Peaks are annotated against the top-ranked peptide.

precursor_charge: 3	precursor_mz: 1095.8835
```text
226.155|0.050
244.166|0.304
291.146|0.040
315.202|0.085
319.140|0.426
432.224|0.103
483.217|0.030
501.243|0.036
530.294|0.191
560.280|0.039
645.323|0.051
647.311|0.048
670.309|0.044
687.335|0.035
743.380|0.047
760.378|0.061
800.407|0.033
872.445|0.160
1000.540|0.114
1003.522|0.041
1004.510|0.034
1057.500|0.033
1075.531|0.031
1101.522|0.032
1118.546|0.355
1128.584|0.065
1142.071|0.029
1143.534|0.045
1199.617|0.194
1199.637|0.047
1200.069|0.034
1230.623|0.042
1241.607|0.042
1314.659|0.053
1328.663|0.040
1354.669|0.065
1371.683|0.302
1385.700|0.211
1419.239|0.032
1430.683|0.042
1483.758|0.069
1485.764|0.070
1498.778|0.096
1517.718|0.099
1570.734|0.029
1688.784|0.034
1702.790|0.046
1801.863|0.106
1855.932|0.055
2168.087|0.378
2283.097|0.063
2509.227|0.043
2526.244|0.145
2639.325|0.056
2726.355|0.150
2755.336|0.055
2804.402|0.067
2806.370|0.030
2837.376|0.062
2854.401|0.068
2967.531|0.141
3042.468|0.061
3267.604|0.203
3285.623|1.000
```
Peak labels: 3285.623 prec | 319.140 b3 | 2168.087 y21 | 1118.546 b10 | 244.166 y2 | 1371.683 y13 | 530.294 y5 | 872.445 y8 | 2726.355 y26 | 2526.244 y24 | 2967.531 y28 | 1000.540 y9 | 1801.863 b17 | 432.224 b4 | 1517.718 b14 | 315.202 y3 | 2854.401 y27 | 1128.584 y10 | 1354.669 y13-NH3 | 2283.097 y22 | 2837.376 y27-NH3 | 3042.468 b29 | 2639.325 y25 | 1855.932 y18 | 1314.659 y12 | 645.323 y6 | 226.155 y2-H2O | 647.311 b6 | 1199.637 y11 | 743.380 b7-NH3 | 1702.790 b16 | 1143.534 b22²⁺ | 2509.227 b24-H2O | 1430.683 b13 | 1003.522 b9 | 291.146 a3 | 560.280 b5 | 1101.522 b10-NH3 | 1075.531 y21-H2O²⁺ | 1570.734 b15-H2O | 1142.071 y22²⁺
Match: NGFIQSLKDDPSQSANVLGDAQKLNDSQAPK
Estimated confidence: likely, 75%
Observed mass: 3284.629 Da

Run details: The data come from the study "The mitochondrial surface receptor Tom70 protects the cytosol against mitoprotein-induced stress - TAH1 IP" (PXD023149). Organism(s): Saccharomyces cerevisiae. Sample conditions: material: cell lysate; extract: GFP-Trap immunoprecipitate. Protein digestion was performed with trypsin. Mass spectrometer: Q Exactive HF. These are deconvoluted peaks, so an ion of higher charge, the precursor included, can appear at its 1+ m/z.